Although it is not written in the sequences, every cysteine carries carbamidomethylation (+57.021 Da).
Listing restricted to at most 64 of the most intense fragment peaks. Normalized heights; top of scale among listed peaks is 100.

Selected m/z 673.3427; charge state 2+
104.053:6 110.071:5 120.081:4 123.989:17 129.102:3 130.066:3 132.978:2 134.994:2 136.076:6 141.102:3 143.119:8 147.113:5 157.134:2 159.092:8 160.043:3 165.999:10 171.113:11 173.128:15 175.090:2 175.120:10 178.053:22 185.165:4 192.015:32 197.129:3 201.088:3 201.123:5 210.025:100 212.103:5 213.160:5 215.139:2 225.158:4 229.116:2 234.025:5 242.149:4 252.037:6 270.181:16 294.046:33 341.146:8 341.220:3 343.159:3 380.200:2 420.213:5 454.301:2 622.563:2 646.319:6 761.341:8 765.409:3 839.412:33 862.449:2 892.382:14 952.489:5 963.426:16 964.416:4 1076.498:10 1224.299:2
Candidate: GLVLAMDELNDR
Estimated probability: 0.99
Formula: C56H96N16O20S
Monoisotopic mass: 1344.6708 Da
Precursor mass error: +0.1 ppm
Matched intensity: 22%
Annotation:
- 175.120: y(1)
- 646.319: y(5)
- 761.341: y(6)
- 892.382: y(7)
- 963.426: y(8)
- 1076.498: y(9)
- 171.113: b(2)
- 270.181: b(3)
- 454.301: b(5)
- 143.119: a(2)
- 343.159: internal-LND
- 104.053: imm(M)

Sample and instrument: The proteins underwent trypsin digestion. For these measurements the instrument was Orbitrap Fusion. Fragment m/z values are singly charged equivalents where a charge could be assigned, and as recorded otherwise.